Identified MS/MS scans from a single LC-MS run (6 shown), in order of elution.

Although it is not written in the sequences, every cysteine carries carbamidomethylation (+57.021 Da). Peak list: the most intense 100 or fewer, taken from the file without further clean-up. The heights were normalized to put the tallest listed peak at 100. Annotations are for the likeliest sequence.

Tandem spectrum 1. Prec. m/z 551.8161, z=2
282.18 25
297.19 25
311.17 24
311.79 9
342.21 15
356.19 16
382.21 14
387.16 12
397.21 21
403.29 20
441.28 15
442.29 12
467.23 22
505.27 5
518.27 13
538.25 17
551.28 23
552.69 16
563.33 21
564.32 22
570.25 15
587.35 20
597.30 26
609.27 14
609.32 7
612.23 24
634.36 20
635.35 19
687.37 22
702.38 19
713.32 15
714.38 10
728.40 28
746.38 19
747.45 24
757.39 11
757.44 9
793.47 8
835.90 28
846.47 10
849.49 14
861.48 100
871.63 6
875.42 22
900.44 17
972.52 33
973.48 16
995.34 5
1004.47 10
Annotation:
563.33	y5
634.36	y6 +A
747.45	y7 +I
861.48	y8 +N
356.19	b3 +IQN
793.47	b8
972.52	y9-17
Candidate sequences:
1) IQNIAGPVYK (prob. 0.99)
Matched intensity: 24%; Order taken from the database: I1-Q2, G6-V8, Y9-K10

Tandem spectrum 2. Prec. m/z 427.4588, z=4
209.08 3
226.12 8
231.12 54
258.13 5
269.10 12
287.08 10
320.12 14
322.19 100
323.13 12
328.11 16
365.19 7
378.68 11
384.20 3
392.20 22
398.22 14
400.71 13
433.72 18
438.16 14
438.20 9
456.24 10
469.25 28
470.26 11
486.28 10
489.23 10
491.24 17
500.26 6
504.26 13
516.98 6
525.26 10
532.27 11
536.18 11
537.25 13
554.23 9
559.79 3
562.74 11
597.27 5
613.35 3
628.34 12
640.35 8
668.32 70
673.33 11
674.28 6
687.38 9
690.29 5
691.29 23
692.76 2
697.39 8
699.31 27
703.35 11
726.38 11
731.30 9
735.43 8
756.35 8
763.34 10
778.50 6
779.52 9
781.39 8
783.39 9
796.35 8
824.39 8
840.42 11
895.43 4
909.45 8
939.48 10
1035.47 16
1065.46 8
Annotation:
322.19	y2 +FR
469.25	y3 +F
699.31	y5 +DD
796.35	y6 +P
783.39	b6
392.20	b6^2
668.32	b5-18
328.11	int(PDD)
438.20	int(PQPD)
500.26	int(AYKH)
Candidate sequences:
1) WAYKHPQPDDFFR (prob. 0.90)
Matched intensity: 34%; Order taken from the database: W1-P6, F12-R13

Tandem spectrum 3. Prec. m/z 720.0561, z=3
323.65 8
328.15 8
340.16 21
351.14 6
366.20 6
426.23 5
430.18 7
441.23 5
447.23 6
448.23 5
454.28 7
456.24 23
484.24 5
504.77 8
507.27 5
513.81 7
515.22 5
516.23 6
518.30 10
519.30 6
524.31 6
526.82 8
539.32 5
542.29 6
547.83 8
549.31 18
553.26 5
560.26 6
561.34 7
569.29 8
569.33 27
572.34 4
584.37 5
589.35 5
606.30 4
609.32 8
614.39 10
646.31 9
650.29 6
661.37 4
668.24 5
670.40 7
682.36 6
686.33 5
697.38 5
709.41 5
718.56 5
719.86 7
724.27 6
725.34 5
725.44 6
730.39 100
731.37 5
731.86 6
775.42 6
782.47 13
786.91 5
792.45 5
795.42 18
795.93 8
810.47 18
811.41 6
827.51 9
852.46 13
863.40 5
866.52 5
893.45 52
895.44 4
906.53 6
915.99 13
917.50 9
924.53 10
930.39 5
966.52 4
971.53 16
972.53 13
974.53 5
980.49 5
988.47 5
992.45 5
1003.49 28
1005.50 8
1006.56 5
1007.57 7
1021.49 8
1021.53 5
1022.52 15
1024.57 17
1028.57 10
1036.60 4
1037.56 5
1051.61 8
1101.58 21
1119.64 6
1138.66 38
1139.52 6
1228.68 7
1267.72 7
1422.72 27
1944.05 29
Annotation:
730.39	y6
893.45	y7 +Y
447.23	y7^2
1021.53	y8 +Q
731.37	y12^2
795.42	y13^2 +K
915.99	y15^2 +QL
1944.05	y16 +L
456.24	b4
569.33	b5 +L
1024.57	b9
609.32	y10-18^2
786.91	y13-17^2
1006.56	b9-18
1119.64	b10-18
328.15	int(PET)
340.16	int(PQN)
569.29	int(PETLQ)
731.86	y12^2 isotope
795.93	y13^2 isotope
Candidate sequences:
1) DVLQLKPETLQYPQNFPK (prob. 0.99)
Matched intensity: 36%; Order taken from the database: D1-V2, P7-T9, P13-K18

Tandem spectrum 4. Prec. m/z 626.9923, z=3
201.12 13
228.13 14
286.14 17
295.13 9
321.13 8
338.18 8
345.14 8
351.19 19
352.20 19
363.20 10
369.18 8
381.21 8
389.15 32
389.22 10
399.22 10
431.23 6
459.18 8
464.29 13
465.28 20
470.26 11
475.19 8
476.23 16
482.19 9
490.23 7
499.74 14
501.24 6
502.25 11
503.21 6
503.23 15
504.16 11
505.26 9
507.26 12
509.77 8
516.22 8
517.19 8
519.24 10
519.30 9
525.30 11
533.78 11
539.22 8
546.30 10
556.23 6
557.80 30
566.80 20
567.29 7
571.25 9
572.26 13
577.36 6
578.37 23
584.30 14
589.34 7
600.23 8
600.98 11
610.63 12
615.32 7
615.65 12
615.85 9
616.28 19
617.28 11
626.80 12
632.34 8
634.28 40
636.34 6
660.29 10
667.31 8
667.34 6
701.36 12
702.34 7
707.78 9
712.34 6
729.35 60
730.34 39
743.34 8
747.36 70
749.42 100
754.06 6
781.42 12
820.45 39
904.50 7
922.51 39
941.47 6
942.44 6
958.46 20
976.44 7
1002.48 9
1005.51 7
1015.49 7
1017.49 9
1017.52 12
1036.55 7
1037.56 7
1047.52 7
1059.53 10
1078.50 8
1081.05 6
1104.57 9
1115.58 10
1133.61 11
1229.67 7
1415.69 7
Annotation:
351.19	y3 +FGK
464.29	y4 +L
577.36	y5 +I
749.42	y7 +GD
820.45	y8 +A
566.80	y11^2 +PNT
584.30	y16^3
634.28	b5
747.36	b6 +L
958.46	b8 +PN
1415.69	b13
338.18	y6-17^2
1017.52	y10-18
509.77	y10-17^2
1115.58	y11-17
557.80	y11-18^2
389.15	b3-17
501.24	b4-18
616.28	b5-18
729.35	b6-18
730.34	b6-17
228.13	int(NL)
286.14	int(GDI)
345.14	int(TAGD)
399.22	int(GDIL)
556.23	int(PNTAGD)
617.28	b5-18 isotope
Candidate sequences:
1) QYNLDLPNTAGDILFGK (prob. 0.90)
Matched intensity: 47%; Order taken from the database: Y2-D5, P7-N8, G11-D12, F15-K17

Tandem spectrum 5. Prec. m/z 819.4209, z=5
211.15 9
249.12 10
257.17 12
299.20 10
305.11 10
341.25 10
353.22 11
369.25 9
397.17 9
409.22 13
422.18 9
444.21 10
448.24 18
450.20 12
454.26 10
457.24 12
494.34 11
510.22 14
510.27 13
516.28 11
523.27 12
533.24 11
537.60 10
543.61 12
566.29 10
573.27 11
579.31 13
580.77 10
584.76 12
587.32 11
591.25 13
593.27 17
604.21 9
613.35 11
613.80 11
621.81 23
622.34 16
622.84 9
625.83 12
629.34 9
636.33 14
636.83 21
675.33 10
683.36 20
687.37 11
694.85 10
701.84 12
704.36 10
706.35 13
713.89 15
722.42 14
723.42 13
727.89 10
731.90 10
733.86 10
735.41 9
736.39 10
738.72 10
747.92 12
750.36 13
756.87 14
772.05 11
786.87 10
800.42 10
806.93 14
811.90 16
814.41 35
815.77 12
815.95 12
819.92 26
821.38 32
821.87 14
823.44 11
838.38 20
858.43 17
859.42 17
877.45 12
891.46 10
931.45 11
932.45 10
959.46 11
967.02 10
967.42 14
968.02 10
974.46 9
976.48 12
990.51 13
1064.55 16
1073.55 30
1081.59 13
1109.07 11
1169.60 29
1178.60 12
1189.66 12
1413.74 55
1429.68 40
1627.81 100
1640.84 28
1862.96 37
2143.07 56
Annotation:
448.24	y4
1073.55	y10
636.33	y12^2 +PT
1627.81	y16
814.41	y16^2
931.45	y18^2 +FS
2143.07	y21 +PIA
738.72	y22^3 +A
1862.96	y36^2
369.25	b4
722.42	b14^2
823.44	b16^2 +SD
706.35	y14-18^2
756.87	y15-18^2
967.02	b19-18^2
516.28	int(PIAFS)
636.83	y12^2 isotope
Candidate sequences:
1) VGVLVPIHGDLEITSDAYAPIAFSPTGTPTAFGNVHSVDK (prob. 0.90)
Matched intensity: 27%; Order taken from the database: V1-L4, V5-T14, S15-D16, A17-Y18, P20-A22, F23-S24, P25-T28, P29-T30, A31-H36, S37-K40

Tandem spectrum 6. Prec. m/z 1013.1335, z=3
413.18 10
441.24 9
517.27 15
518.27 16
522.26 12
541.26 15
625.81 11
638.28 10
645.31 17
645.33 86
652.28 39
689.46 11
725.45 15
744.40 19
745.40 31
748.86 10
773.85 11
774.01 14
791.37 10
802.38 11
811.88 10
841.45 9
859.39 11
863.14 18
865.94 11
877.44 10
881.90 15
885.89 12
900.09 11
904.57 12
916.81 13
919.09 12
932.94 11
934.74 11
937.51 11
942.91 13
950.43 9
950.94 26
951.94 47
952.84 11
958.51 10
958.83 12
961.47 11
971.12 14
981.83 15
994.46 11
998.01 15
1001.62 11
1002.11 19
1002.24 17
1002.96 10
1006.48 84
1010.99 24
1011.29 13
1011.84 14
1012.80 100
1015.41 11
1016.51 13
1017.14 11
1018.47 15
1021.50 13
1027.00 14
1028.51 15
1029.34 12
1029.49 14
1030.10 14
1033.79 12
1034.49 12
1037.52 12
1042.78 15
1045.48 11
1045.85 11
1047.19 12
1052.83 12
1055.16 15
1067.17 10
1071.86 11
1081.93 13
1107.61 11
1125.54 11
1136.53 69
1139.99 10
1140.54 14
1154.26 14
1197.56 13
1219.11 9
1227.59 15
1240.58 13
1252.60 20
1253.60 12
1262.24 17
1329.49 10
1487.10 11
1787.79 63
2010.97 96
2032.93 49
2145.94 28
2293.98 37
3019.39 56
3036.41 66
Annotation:
517.27	y4
645.33	y5 +Q
744.40	y6 +V
1006.48	y8 +MM
625.81	y10^2 +LM
652.28	b11^2
1787.79	b16
950.94	b17^2 +L
2293.98	b20 +MMM
802.38	y14-18^2
859.39	y15-17^2
1045.48	y18-17^2
1240.58	y21-18^2
885.89	b16-17^2
2145.94	b19-17
Candidate sequences:
1) FPGHTDYLDQELEGNALMMMVQDNLR (prob. 0.90)
Matched intensity: 24%; Order taken from the database: F1-E11, L12-A16, D23-R26

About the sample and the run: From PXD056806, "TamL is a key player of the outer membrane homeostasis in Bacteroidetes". The sample is from Flavobacterium johnsoniae. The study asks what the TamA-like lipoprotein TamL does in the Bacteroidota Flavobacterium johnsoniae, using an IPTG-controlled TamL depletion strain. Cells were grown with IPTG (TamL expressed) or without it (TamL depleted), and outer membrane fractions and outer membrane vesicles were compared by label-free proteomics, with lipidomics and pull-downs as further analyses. Experimental condition: medium: CYE medium. Digest: trypsin. Note that the instrument was timsTOF Pro.